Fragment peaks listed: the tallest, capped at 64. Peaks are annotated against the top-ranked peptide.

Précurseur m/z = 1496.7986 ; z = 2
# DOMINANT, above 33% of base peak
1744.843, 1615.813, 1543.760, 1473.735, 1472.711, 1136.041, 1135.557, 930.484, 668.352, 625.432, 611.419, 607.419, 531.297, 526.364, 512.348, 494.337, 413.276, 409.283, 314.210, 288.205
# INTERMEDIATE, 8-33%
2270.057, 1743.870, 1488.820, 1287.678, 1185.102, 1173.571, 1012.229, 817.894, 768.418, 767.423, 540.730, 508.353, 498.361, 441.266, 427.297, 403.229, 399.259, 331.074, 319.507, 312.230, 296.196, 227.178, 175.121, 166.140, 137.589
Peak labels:
y1 175.121
y2 288.205
y3 403.229
y4 531.297
y5 668.352
y6 767.423
y7 930.484
y9 1173.571
y12 1472.711
y13 1543.760
b2 227.178
b3 314.210
b4 427.297
b5 526.364
b6 625.432
b3-H2O 296.196
b4-H2O 409.283
b5-H2O 508.353
b6-H2O 607.419
internal-IVV 312.230
internal-LSIV 413.276
Call: LLSIVVVGGGPTGVEAAGELQDYVHQDLR, probability 99%
Modifications: none
Calculated mass: 2991.5665 Da
Mass error: +5.4 ppm
Intensity explained: 56%
Bond coverage: 15 of 28
Source protein: Rotenone-insensitive NADH-ubiquinone oxidoreductase, mitochondrial (NDI1, P32340)
Protein positions: 228-256
Organism: Saccharomyces cerevisiae
Measured neutral mass: 2991.583 Da
Order not fixed by the main ion series: V7-A16, G18-L20, Q21-D22

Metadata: The origin of the sample is Saccharomyces cerevisiae. Proteolysis was carried out with trypsin. For these spectra the fragmentation method was HCD.